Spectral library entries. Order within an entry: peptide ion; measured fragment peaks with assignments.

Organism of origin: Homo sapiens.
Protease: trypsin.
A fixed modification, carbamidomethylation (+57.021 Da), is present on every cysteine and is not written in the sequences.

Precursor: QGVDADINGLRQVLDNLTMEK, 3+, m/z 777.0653
771.3950, 100.0 p-NH3^3+; 383.1573, 71.6 b4-NH3; 1023.5204, 71.4 y18^2+ isotope; 771.0645, 48.6 p-H2O^3+; 929.9827, 44.8 y16^2+
569.2171, 44.0 b6-NH3; 1023.0162, 36.5 y18^2+; 1101.0621, 24.5 y20^2+; 872.9788, 22.9; 965.4982, 21.1 y17^2+
815.9341, 20.7 y14^2+; 966.5214, 20.3; 759.4183, 16.9 y13^2+ isotope; 735.3686, 16.4 y6; 454.1958, 15.8 b5-NH3
570.2274, 13.2; 616.7958, 13.2; 963.4838, 13.2 y8; 758.9176, 12.5 y13^2+; 872.4686, 11.9 y15^2+
1073.0500, 11.6; 552.2089, 11.2; 286.1567, 10.5; 772.3885, 10.0; 921.4657, 9.9 y16-NH3^2+
759.9094, 9.6; 400.2216, 9.6; 382.1718, 9.3 b4-H2O; 924.7319, 9.2; 771.9152, 9.0
718.6805, 8.9; 276.1564, 8.8 y2; 1024.0031, 8.8; 508.2378, 8.5 y4; 587.7375, 8.5
859.4022, 8.5; 1014.5065, 8.4 y18-NH3^2+; 311.1730, 8.1 y5^2+; 508.2504, 8.1; 586.2451, 8.1 b6
758.8975, 8.1; 711.0217, 8.1; 555.7302, 8.0; 771.4814, 7.8; 482.7484, 7.6
546.2479, 7.6; 1101.5834, 7.6; 384.2221, 7.5; 1042.1279, 7.4; 373.6685, 7.3
765.4034, 7.2; 554.3423, 7.1; 736.3325, 7.1; 816.4166, 7.1; 943.0591, 7.1
957.5057, 7.1; 1251.5981, 7.1; 1072.5327, 7.0; 1250.6140, 7.0 b12-NH3; 545.1535, 7.0
860.4614, 7.0; 388.1371, 6.9; 382.4709, 6.8; 661.3021, 6.8
How sure: 99%